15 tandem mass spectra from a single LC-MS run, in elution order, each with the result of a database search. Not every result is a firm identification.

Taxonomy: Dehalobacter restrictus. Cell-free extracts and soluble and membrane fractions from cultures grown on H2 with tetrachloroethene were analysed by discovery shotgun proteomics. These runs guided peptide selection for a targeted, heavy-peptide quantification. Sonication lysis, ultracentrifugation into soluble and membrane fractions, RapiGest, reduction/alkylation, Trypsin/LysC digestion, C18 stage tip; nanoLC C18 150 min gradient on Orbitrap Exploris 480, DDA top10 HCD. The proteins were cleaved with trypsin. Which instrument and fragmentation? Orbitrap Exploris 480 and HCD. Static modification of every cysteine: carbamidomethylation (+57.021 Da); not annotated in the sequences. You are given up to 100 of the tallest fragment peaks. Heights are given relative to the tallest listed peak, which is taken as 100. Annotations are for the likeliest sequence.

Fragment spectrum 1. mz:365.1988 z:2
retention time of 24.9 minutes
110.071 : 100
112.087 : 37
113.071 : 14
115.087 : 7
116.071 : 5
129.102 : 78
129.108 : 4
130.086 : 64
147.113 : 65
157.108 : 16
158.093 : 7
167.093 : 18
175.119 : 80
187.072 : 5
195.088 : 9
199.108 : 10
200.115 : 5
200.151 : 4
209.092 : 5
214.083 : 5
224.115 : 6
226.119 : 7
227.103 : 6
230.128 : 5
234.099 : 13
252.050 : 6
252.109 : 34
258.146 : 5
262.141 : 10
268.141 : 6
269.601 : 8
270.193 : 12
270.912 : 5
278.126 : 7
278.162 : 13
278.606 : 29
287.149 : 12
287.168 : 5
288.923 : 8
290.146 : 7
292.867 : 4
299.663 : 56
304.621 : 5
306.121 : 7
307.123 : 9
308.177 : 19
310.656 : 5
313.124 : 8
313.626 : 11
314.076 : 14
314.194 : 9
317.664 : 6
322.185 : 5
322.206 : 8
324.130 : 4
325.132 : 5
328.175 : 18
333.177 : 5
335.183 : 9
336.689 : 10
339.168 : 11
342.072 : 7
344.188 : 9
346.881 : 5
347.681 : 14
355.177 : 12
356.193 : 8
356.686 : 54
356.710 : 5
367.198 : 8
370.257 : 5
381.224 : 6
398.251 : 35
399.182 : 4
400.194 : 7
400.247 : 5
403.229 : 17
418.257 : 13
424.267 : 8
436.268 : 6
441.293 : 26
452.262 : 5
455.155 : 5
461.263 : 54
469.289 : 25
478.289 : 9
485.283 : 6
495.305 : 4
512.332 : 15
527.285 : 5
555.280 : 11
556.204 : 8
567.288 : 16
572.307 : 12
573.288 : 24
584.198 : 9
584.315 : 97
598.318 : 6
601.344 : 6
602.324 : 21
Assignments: none
Possible peptides: none found
Measured neutral mass: 728.383 Da

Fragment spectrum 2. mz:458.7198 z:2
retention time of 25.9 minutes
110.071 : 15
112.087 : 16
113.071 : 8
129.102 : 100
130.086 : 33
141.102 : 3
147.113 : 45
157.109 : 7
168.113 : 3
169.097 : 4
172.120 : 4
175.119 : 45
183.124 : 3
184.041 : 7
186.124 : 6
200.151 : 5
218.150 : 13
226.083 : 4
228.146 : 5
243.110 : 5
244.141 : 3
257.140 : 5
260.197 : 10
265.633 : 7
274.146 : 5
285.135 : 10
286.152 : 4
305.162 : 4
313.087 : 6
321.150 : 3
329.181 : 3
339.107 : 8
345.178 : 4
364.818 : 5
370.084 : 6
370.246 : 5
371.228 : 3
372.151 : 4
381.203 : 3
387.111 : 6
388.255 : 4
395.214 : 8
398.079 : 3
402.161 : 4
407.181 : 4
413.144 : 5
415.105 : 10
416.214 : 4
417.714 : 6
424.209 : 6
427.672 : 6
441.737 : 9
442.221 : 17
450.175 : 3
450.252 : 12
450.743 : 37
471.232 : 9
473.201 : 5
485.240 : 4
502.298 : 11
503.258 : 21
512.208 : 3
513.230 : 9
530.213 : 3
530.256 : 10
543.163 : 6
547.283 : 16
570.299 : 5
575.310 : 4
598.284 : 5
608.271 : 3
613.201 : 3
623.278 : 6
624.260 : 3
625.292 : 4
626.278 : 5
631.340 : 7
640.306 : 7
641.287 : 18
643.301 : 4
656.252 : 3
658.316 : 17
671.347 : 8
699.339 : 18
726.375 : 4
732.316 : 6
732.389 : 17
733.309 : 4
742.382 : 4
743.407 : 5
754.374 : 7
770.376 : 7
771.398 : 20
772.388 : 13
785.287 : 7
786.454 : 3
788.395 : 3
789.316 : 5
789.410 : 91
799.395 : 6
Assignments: none
Possible peptides: unidentified
Measured neutral mass: 915.425 Da
Part of the spectrum fits: KGTENQLK, 2+, precursor 459.26. Ions: 147.113 y1, 186.124 b2, 260.197 y2, 388.255 y3, 416.214 b4, 502.298 y4, 530.256 b5, 631.340 y5, 658.316 b6, 732.389 y6, 771.398 b7, 789.410 y7

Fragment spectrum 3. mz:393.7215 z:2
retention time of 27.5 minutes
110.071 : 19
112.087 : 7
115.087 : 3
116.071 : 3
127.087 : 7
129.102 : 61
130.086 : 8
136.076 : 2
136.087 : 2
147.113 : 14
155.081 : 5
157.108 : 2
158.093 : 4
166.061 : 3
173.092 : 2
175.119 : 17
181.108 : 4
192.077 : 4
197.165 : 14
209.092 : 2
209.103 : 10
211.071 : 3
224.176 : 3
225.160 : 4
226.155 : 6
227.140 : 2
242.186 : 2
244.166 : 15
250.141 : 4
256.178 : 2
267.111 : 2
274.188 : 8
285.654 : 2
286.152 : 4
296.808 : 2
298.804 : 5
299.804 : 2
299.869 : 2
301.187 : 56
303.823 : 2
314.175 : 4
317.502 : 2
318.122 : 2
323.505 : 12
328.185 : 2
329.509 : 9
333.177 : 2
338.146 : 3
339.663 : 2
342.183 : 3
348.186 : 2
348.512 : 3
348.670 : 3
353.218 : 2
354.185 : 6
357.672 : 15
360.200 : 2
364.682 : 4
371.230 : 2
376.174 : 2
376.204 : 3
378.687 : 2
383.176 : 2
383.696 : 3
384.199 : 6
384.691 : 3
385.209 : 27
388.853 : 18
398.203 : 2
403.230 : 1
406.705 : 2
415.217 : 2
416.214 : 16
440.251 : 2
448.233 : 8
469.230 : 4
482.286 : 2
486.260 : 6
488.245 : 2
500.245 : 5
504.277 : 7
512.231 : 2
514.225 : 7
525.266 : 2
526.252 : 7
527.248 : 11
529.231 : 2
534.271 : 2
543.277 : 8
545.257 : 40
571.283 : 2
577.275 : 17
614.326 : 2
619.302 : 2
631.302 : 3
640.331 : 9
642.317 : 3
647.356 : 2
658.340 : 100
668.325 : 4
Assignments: none
Possible peptides: no confident match
Measured neutral mass: 785.428 Da

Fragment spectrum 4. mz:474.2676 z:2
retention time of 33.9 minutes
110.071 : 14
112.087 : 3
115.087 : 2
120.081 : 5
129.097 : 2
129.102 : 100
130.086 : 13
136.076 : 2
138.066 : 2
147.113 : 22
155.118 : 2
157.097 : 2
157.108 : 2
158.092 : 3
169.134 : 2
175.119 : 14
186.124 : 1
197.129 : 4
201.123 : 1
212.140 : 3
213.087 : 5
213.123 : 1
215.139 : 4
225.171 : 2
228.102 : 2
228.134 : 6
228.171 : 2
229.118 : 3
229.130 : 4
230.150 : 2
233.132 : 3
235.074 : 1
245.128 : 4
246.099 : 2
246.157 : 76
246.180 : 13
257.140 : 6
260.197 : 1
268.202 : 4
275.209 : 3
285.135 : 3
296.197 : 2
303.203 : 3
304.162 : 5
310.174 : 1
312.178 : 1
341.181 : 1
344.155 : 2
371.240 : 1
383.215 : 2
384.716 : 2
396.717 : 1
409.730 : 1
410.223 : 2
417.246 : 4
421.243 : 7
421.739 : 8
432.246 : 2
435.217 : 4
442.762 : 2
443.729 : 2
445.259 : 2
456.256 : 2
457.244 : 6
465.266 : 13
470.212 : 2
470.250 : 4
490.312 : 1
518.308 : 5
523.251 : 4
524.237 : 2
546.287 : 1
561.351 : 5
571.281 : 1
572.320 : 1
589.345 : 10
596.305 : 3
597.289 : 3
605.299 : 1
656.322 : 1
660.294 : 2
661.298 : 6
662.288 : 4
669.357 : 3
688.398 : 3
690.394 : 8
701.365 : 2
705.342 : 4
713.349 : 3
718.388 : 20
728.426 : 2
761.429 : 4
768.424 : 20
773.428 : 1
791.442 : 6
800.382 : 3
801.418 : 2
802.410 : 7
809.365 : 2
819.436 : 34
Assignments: none
Possible peptides: no peptide assigned
Measured neutral mass: 946.521 Da

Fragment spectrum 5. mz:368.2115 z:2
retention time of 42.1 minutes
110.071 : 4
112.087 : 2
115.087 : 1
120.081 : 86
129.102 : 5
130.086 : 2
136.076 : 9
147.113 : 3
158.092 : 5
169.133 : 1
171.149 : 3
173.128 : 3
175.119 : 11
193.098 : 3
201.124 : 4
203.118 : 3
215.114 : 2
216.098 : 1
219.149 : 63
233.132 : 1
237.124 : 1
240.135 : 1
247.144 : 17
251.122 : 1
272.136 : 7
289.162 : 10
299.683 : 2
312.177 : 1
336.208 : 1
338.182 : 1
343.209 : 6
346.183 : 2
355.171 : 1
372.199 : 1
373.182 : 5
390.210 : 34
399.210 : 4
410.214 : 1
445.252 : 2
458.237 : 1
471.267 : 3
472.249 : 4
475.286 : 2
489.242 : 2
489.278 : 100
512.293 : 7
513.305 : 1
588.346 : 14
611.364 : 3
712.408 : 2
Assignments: 175.119 y1 +R, 289.162 y3 +GG, 390.210 y4 +T, 489.278 y5 +V, 588.346 y6 +V, 247.144 b2 +FV, 158.092 y1-NH3, 215.114 y2-NH3, 272.136 y3-NH3, 372.199 y4-H2O, 373.182 y4-NH3, 471.267 y5-H2O, 472.249 y5-NH3, 219.149 a2, 173.128 internal-VT-CO, 201.124 internal-VT, 216.098 internal-TGG, 112.087 immonium R-NH3, 120.081 immonium F
Possible peptides:
#1 FVVTGGR, 90%
Explained intensity: 83%
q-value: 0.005
Measured neutral mass: 734.408 Da
Order not fixed by the main ion series: none
Another precursor seems to contribute: AGYTTVISHR, 3+, precursor 368.87. Ions: 312.177 y2, 399.210 y3, 512.293 y4, 611.364 y5, 712.408 y6

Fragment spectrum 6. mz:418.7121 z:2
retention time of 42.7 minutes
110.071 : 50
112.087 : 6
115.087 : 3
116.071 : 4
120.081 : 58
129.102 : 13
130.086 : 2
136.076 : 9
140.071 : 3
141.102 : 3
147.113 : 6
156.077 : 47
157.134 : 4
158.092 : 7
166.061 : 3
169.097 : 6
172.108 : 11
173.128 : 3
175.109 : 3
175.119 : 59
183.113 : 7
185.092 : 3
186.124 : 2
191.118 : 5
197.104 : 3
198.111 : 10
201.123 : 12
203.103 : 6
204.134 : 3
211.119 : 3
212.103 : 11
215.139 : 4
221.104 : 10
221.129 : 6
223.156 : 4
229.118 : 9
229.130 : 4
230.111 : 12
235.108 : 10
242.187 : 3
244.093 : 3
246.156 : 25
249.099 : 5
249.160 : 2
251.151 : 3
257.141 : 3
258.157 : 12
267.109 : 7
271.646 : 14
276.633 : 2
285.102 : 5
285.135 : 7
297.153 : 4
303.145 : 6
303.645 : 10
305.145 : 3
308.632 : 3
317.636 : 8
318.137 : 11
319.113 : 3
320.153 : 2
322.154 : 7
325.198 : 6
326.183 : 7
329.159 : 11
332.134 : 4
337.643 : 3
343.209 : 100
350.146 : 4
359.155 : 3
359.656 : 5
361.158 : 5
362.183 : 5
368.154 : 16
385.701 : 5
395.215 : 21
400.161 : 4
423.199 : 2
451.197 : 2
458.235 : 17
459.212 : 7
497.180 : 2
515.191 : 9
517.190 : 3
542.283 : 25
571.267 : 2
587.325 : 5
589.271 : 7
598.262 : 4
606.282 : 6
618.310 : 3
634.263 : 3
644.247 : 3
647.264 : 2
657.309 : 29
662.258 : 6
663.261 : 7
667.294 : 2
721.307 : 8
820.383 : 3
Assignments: none
Possible peptides: no confident match
Measured neutral mass: 835.410 Da
Part of the spectrum fits: TEHM(ox)FMDPAR, 3+, precursor 417.51. Ions: 175.119 y1, 246.156 y2, 343.209 y3, 368.154 b3, 458.235 y4, 515.191 b4, 662.258 b5

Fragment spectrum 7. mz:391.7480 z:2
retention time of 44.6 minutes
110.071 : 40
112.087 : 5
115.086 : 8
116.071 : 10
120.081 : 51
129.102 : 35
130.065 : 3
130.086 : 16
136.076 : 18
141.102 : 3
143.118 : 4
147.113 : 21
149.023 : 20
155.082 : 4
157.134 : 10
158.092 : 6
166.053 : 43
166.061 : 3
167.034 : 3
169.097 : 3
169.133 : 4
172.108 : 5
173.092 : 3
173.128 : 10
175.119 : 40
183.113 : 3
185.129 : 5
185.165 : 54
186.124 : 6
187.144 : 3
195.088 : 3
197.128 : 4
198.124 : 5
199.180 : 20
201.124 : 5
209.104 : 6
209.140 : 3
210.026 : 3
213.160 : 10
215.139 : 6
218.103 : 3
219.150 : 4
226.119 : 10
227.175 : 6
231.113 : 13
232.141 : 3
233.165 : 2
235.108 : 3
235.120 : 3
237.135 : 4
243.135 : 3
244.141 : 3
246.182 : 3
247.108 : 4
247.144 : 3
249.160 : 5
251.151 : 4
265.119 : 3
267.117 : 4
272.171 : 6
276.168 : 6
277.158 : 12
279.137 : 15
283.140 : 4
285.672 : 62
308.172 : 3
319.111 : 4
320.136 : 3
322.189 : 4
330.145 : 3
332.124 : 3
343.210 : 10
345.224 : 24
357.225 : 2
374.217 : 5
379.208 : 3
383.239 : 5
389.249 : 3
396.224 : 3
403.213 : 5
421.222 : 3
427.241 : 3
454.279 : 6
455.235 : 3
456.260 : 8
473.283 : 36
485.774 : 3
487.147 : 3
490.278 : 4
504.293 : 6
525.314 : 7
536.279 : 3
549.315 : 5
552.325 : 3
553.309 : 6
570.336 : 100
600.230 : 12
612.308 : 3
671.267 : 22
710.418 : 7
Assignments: none
Possible peptides: unassigned
Measured neutral mass: 781.481 Da

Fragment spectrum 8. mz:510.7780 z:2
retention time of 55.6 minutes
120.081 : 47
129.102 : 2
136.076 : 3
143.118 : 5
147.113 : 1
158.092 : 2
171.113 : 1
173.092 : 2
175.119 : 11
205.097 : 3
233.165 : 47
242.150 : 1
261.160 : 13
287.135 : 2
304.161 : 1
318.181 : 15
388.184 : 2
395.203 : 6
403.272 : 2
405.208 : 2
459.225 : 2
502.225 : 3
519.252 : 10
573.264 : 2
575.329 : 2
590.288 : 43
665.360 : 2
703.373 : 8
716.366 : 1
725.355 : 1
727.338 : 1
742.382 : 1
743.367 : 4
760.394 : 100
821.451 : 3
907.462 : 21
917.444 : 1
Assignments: 175.119 y1 +R, 304.161 y2 +E, 405.208 y3 +T, 519.252 y4 +N, 590.288 y5 +A, 703.373 y6 +I, 760.394 y7 +G, 907.462 y8 +F, 261.160 b2 +LF, 318.181 b3 +G, 158.092 y1-NH3, 287.135 y2-NH3, 388.184 y3-NH3, 502.225 y4-NH3, 573.264 y5-NH3, 742.382 y7-H2O, 743.367 y7-NH3, 233.165 a2, 143.118 internal-GI-CO, 171.113 internal-GI, 205.097 internal-FG, 242.150 internal-GIA, 120.081 immonium F
Possible peptides:
#1 LFGIANTER, 99%
Explained intensity: 92%
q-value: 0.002
Measured neutral mass: 1019.541 Da
Order not fixed by the main ion series: none

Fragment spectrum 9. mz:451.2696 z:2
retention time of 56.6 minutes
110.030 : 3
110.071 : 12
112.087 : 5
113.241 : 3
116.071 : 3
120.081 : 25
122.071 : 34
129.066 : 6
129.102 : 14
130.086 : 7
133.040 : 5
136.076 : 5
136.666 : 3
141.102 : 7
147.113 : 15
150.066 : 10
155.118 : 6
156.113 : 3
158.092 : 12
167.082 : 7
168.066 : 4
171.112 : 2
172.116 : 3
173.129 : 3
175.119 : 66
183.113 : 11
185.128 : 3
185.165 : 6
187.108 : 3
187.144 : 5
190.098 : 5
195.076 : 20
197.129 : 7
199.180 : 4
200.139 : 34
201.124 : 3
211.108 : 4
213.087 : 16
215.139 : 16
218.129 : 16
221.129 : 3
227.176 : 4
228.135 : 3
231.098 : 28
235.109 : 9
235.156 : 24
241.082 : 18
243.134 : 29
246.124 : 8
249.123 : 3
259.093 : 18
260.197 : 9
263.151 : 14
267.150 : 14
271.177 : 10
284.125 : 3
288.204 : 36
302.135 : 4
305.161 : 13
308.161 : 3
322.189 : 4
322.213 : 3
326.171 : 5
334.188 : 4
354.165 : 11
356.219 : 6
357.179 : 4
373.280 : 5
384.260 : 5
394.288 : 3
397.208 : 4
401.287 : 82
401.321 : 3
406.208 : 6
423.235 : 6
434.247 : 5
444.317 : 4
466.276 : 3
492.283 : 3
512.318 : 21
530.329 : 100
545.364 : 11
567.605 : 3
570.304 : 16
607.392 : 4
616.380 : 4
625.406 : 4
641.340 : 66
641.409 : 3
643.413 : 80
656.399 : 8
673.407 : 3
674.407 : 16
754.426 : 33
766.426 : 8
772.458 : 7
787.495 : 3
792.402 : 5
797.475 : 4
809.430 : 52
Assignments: 147.113 y1 +K, 260.197 y2 +L, 373.280 y3 +L, 444.317 y4 +A, 545.364 y5 +T, 674.407 y6 +E, 787.495 y7 +L, 228.135 b2 +NL, 357.179 b3 +E, 129.102 y1-H2O, 130.086 y1-NH3, 656.399 y6-H2O, 211.108 b2-NH3, 200.139 a2
Possible peptides:
#1 NLETALLK, 90%
Explained intensity: 11%
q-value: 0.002
Measured neutral mass: 900.525 Da
Order not fixed by the main ion series: none

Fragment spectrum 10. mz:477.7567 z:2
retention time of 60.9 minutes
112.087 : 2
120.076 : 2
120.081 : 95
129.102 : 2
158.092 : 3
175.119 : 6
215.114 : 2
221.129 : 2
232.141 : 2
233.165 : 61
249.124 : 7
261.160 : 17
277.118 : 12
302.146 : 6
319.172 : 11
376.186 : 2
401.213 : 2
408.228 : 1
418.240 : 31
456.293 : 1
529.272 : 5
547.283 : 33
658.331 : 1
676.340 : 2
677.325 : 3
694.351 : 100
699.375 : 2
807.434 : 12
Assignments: 175.119 y1 +R, 232.141 y2 +G, 319.172 y3 +S, 418.240 y4 +V, 547.283 y5 +E, 694.351 y6 +F, 807.434 y7 +L, 261.160 b2 +FL, 408.228 b3 +F, 158.092 y1-NH3, 215.114 y2-NH3, 302.146 y3-NH3, 401.213 y4-NH3, 529.272 y5-H2O, 676.340 y6-H2O, 677.325 y6-NH3, 233.165 a2, 249.124 internal-FE-CO, 277.118 internal-FE, 376.186 internal-FEV, 112.087 immonium R-NH3, 120.081 immonium F
Possible peptides:
#1 FLFEVSGR, 99%
Explained intensity: 98%
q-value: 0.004
Measured neutral mass: 953.499 Da
Order not fixed by the main ion series: none

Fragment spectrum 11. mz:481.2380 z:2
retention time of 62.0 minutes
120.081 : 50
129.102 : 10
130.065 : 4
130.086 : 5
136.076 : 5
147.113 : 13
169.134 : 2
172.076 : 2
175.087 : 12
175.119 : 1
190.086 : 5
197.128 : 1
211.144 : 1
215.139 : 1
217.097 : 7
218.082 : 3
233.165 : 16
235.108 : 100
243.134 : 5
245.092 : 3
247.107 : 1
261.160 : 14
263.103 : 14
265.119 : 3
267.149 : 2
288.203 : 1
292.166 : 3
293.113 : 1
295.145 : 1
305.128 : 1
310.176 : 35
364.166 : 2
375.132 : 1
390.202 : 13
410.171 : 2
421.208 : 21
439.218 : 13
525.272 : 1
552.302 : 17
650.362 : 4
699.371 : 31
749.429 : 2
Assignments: 147.113 y1 +K, 310.176 y2 +Y, 439.218 y3 +E, 552.302 y4 +I, 699.371 y5 +F, 263.103 b2 +DF, 410.171 b3 +F, 129.102 y1-H2O, 130.086 y1-NH3, 292.166 y2-H2O, 421.208 y3-H2O, 245.092 b2-H2O, 235.108 a2, 215.139 internal-IE-CO, 233.165 internal-FI-CO, 243.134 internal-IE, 261.160 internal-FI, 265.119 internal-EY-CO, 267.149 internal-FF-CO, 293.113 internal-EY, 295.145 internal-FF, 390.202 internal-FIE, 120.081 immonium F, 136.076 immonium Y
Possible peptides:
#1 DFFIEYK, 90%
Explained intensity: 88%
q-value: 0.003
Measured neutral mass: 960.461 Da
Order not fixed by the main ion series: D1-F2

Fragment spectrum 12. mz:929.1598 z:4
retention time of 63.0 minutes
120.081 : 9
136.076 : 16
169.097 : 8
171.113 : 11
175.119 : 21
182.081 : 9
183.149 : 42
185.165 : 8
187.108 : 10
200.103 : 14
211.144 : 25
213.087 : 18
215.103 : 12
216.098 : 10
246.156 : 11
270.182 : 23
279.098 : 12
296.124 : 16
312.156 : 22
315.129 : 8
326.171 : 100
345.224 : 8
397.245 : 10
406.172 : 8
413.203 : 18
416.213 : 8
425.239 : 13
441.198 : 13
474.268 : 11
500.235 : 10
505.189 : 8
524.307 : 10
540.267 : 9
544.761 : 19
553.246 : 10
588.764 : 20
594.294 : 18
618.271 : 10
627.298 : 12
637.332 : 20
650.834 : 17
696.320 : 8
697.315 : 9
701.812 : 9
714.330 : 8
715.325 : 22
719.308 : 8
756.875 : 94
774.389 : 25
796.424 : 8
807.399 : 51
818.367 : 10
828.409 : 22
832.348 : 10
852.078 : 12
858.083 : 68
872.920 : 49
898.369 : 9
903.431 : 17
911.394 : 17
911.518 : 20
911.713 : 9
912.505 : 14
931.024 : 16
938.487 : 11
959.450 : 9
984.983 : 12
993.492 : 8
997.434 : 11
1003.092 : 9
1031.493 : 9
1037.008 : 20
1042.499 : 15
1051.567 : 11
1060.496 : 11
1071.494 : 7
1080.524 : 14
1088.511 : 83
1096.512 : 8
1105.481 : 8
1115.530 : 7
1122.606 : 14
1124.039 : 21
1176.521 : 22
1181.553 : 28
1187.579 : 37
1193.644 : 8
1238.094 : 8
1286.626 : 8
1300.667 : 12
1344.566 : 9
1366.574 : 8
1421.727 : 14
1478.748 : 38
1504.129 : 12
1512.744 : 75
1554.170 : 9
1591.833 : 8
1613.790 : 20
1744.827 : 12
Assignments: 182.081 y1 +Y, 296.124 y2 +N, 719.308 b6, 818.367 b7 +V, 1105.481 b10 +GTE, 553.246 b10^2+, 1176.521 b11 +A, 588.764 b11^2+, 701.812 b13^2+ +PE, 832.348 b15^2+ +TC, 1504.129 b26^2+, 1003.092 b26^3+, 279.098 y2-NH3, 406.172 y3-H2O, 120.081 immonium F, 136.076 immonium Y
Possible peptides:
#1 NCGHIHVGTEAPETCPVCDHPQAYFEVIAQNY, 90%
Explained intensity: 11%
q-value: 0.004
Measured neutral mass: 3712.610 Da
Order not fixed by the main ion series: N1-H6, G8-E10, P12-E13, T14-C15, P16-E26, V27-Q30

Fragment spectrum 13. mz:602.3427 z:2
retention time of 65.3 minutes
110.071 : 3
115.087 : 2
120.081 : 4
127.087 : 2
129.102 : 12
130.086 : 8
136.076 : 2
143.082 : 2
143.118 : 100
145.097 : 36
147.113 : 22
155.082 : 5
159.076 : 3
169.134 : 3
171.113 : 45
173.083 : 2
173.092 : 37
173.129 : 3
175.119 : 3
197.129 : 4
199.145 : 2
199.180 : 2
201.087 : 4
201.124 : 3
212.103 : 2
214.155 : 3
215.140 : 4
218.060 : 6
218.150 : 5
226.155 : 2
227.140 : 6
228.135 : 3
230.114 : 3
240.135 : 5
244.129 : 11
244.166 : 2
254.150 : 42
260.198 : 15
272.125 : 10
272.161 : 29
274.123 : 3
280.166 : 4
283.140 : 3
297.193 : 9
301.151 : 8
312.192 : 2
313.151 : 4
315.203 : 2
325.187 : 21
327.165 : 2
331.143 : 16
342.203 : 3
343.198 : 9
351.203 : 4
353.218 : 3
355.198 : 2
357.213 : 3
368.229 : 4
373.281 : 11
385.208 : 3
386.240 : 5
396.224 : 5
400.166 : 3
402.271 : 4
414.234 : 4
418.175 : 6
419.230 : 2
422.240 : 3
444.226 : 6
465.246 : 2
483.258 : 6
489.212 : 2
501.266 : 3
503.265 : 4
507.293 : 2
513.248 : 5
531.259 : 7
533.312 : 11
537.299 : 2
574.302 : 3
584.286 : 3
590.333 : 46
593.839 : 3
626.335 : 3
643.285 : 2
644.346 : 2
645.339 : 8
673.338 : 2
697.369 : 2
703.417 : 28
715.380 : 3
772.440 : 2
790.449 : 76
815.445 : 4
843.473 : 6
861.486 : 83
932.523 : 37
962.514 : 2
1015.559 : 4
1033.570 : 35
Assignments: 147.113 y1 +K, 260.198 y2 +L, 373.281 y3 +L, 533.312 y4 +C, 590.333 y5 +G, 703.417 y6 +L, 790.449 y7 +S, 861.486 y8 +A, 932.523 y9 +A, 1033.570 y10 +T, 171.113 b2 +GI, 272.161 b3 +T, 343.198 b4 +A, 414.234 b5 +A, 501.266 b6 +S, 129.102 y1-H2O, 130.086 y1-NH3, 772.440 y7-H2O, 843.473 y8-H2O, 422.240 y8-H2O^2+, 1015.559 y10-H2O, 254.150 b3-H2O, 325.187 b4-H2O, 396.224 b5-H2O, 483.258 b6-H2O, 143.118 a2, 244.166 a3, 315.203 a4, 386.240 a5, 115.087 internal-AA-CO, 143.082 internal-AA, 145.097 internal-TA-CO, 155.082 internal-TA-H2O, 159.076 internal-AS, 173.092 internal-TA, 173.129 internal-SL-CO, 197.129 internal-IT-H2O, 201.124 internal-SL, 212.103 internal-AAS-H2O, 215.140 internal-IT, 218.060 internal-GC, 230.114 internal-AAS, 244.129 internal-TAA, 274.123 internal-CL, 331.143 internal-LGC, 357.213 internal-ITAA, 418.175 internal-SLGC, 444.226 internal-LGCL
Possible peptides:
#1 GITAASLGCLLK, 99%
Explained intensity: 82%
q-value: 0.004
Measured neutral mass: 1202.671 Da
Order not fixed by the main ion series: G1-I2

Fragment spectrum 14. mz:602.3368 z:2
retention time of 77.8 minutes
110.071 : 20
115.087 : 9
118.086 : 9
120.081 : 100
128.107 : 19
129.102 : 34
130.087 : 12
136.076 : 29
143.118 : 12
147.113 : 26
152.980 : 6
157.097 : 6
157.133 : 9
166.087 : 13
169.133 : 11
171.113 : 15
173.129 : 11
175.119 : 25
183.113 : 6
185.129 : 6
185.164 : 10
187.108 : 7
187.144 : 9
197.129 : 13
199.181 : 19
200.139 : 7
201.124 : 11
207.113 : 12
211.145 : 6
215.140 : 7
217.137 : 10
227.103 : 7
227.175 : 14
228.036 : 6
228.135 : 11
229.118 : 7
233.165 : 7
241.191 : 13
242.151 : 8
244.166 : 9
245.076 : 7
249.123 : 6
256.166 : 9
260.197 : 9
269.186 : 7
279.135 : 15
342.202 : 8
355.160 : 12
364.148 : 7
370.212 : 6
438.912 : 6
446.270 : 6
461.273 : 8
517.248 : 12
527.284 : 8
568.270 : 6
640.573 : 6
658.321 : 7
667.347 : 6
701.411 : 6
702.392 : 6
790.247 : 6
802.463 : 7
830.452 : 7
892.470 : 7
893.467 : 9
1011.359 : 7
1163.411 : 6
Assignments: none
Possible peptides: no reliable match
Measured neutral mass: 1202.659 Da

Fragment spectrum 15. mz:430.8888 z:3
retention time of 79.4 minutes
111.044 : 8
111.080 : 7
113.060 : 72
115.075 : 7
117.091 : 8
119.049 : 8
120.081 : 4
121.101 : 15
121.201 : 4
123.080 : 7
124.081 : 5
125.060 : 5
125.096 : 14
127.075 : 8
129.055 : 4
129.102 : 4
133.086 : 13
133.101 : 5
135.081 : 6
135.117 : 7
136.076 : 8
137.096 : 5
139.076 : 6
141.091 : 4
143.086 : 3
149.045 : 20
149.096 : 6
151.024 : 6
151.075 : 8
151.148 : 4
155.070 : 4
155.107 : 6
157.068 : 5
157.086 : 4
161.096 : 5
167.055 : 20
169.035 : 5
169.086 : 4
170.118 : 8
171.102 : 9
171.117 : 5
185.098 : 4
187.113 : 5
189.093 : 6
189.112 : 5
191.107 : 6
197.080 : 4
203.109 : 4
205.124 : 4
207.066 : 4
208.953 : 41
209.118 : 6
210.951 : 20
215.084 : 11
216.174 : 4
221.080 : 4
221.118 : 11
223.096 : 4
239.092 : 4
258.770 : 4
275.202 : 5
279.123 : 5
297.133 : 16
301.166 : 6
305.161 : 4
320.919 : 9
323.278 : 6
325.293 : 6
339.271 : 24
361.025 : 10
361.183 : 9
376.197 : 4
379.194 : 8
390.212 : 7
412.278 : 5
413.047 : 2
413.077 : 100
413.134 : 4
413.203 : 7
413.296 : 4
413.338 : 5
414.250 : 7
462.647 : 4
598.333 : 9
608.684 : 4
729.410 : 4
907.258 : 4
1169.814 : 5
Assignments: none
Possible peptides: no reliable match
Measured neutral mass: 1289.645 Da